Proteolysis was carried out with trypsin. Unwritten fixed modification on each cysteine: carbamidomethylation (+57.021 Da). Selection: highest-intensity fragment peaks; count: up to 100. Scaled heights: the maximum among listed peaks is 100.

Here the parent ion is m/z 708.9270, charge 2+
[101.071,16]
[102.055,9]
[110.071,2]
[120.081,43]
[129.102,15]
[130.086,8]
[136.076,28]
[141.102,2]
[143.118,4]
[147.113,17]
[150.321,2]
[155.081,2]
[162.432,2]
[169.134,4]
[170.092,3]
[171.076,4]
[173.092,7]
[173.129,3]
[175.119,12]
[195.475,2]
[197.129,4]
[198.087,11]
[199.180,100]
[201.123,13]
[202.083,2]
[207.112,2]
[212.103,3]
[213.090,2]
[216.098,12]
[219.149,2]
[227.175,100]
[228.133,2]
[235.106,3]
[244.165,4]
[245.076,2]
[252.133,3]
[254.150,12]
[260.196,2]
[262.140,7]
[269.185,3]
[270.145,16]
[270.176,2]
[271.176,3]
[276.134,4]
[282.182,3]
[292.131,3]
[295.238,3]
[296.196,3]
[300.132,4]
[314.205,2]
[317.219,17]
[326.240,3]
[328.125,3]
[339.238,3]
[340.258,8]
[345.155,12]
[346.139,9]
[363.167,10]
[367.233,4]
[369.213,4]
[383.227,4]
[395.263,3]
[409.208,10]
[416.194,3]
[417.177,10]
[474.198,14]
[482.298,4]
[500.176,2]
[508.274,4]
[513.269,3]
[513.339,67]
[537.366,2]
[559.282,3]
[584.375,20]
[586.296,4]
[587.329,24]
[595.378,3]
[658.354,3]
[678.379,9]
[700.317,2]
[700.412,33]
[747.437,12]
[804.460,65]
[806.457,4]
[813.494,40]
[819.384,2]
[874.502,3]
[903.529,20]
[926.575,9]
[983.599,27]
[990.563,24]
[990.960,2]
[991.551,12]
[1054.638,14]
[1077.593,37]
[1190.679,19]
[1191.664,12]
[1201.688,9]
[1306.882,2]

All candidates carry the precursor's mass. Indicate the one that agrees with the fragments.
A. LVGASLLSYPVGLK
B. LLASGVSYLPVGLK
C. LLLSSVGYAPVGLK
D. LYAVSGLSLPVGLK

Choose C, LLLSSVGYAPVGLK. Matching the b and y ions to the spectrum gives 5 for A, 7 for B, 13 for C and 4 for D.

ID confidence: 99%
Fragment ions: {"147.113": "y(1)", "260.196": "y(2)", "317.219": "y(3)", "513.339": "y(5)", "584.375": "y(6)", "747.437": "y(7)", "804.460": "y(8)", "903.529": "y(9)", "990.563": "y(10)", "1077.593": "y(11)", "1190.679": "y(12)", "227.175": "b(2)", "340.258": "b(3)", "129.102": "y(1)-H2O", "130.086": "y(1)-NH3", "587.329": "y(12)-NH3++", "595.378": "b(6)-H2O", "199.180": "a(2)", "700.412": "precursor-NH3++", "169.134": "int PV-CO", "173.129": "int LS-CO", "197.129": "int PV", "201.123": "int LS", "207.112": "int YA-CO", "235.106": "int YA", "254.150": "int PVG", "270.176": "int VGL", "292.131": "int GYA", "296.196": "int LLS-H2O", "314.205": "int LLS", "367.233": "int PVGL", "136.076": "Imm-Y", "991.551": "y(10) 13C", "1191.664": "y(12) 13C"}